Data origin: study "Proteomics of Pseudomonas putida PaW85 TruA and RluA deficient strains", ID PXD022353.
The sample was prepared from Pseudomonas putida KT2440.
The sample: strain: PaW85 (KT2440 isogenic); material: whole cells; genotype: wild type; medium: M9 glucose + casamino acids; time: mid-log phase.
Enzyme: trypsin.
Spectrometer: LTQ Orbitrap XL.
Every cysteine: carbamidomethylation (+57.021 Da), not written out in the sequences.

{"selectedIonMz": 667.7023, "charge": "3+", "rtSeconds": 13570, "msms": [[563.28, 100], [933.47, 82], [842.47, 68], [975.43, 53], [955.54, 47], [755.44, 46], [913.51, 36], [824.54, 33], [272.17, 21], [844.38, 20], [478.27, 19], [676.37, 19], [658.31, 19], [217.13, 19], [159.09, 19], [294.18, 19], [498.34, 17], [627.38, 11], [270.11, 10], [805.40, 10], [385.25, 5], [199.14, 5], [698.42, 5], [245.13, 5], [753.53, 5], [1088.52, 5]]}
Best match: PGIKIPFAMIGAELPGDFK - 45%; alternatively PGLKIPFAMIGAELPGDFK - 45%
The sequence fits with Ile and with Leu.
Observed mass: 2000.085 Da
Interpreted peaks (best match):
- y5, 563.28
- y9, 933.47
- b9, 955.54
- b9 2+, 478.27
- y6, 676.37
- int(PF-CO), 217.13
- y2, 294.18
- int(PGD), 270.11
- y7, 805.40
- int(PF), 245.13